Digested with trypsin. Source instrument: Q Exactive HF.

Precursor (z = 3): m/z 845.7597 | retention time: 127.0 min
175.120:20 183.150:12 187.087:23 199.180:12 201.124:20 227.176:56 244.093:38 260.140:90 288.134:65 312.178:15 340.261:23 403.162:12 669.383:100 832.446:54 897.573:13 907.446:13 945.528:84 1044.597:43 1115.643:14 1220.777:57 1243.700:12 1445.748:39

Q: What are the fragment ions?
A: 175.12 is y1 +R, 312.18 is y2 +H, 669.38 is y5 +PLF, 832.45 is y6 +Y, 945.53 is y7 +L, 1044.60 is y8 +V, 1115.64 is y9 +A, 1243.70 is y10 +Q, 1445.75 is y12 +SD, 288.13 is b2 +TW, 403.16 is b3 +D, 260.14 is a2, 199.18 is LL-CO internal, 201.12 is LS internal, 227.18 is LL internal, 244.09 is DQ internal

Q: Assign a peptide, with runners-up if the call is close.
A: TWDQAFDLLSDQAVLYPLFHR
How sure: 0.99

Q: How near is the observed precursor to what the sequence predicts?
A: The deviation from the calculated m/z of 845.7604 is -0.8 ppm.

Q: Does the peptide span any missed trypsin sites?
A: The peptide contains none.

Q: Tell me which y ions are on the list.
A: y1, y2, y5, y6, y7, y8, y9, y10 and y12.

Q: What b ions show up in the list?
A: b2 and b3.